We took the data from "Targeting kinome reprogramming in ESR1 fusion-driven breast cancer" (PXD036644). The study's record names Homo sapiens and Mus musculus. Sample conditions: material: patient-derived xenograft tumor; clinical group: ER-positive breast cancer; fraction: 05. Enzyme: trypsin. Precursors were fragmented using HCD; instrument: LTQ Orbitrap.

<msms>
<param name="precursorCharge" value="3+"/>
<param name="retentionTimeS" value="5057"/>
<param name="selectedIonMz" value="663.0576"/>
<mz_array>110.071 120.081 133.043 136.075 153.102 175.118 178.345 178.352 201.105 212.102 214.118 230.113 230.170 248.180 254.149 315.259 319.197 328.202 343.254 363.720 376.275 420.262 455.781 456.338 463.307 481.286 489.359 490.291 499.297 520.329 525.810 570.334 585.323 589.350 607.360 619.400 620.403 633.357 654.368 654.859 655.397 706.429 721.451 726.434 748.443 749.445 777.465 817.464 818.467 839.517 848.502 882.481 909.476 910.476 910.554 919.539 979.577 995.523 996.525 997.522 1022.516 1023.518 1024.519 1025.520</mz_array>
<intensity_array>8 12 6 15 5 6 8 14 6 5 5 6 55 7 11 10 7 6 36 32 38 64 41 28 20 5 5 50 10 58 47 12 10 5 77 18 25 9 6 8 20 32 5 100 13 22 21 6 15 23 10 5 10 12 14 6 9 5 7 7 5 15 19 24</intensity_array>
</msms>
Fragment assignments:
m/z 212.102: internal TGA-H2O
m/z 214.118: internal AAA
m/z 230.113: internal TGA
m/z 230.170: whole tag
m/z 315.259: a1
m/z 343.254: b1
m/z 376.275: y1
m/z 463.307: y2
m/z 520.329: y3
m/z 589.350: y4-H2O
m/z 607.360: y4
m/z 655.397: b5
m/z 706.429: y5
m/z 726.434: b6
m/z 777.465: y6
m/z 839.517: b7
m/z 848.502: y7
m/z 910.554: b8
m/z 919.539: y8
m/z 979.577: b9-H2O
Peptide: (tmt)-IPGTGALASAAAAVSGSK(tmt) - 0.99
Modifications: a TMT 6/10/11-plex tag on the N-terminus and a TMT 6/10/11-plex tag on K18 | Monoisotopic mass: 1986.1515 Da | Share of listed intensity explained: 46% | Bond coverage: 13 of 17 | Organism: Homo sapiens | Order taken from the database: P2-G5, S9-A10